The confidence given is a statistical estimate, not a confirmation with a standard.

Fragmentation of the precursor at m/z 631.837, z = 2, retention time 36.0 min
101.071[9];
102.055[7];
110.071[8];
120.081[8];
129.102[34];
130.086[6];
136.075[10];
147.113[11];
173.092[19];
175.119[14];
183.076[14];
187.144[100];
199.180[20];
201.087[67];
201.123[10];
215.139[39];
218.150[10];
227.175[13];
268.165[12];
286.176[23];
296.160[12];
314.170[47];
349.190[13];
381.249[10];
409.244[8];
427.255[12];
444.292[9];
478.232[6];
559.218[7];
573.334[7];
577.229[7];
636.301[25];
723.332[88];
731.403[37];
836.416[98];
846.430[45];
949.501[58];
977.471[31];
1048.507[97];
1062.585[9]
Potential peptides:
#1 EAIIISGTEMAK (confidence 99%)
PTMs: none; Formula: C54H95N13O19S; Calculated monoisotopic mass: 1261.6588 Da; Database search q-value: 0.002; From protein: Bifunctional methylenetetrahydrofolate dehydrogenase/cyclohydrolase 2, mitochondrial (MTHFD2L, Q9H903); Position in protein: 50-61; Organism: Homo sapiens; Neutral mass: 1261.659 Da; Peptide ends: one end was not made by the enzyme; Stretches of unproven order: E1-A2, G7-T8
Fragment annotation: a1 (102.055) | y1-H2O (129.102) | y1-NH3 (130.086) | y1 (147.113) | a2 (173.092) | b2-H2O (183.076) | int II-CO (199.180) | b2 (201.087) | y2-NH3 (201.123) | y2 (218.150) | int II (227.175) | a3 (286.176) | b3-H2O (296.160) | b3 (314.170) | y3 (349.190) | b4-H2O (409.244) | b4 (427.255) | y4 (478.232) | y6 (636.301) | y7 (723.332) | y8 (836.416) | y9 (949.501) | y10 (1062.585)

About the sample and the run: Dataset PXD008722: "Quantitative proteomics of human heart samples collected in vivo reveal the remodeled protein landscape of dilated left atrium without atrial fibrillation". The origin of the sample is Homo sapiens. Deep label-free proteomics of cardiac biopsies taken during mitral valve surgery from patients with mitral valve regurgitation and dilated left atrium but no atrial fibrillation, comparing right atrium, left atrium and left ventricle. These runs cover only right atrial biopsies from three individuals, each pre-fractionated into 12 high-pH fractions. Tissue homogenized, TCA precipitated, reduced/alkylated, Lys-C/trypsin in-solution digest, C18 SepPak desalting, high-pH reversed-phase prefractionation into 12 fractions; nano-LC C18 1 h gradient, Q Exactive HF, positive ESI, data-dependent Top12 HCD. Experimental condition: material: right atrium biopsy; clinical group: mitral valve regurgitation; fraction: 2. Proteins were digested with trypsin. Ions fragmented via HCD.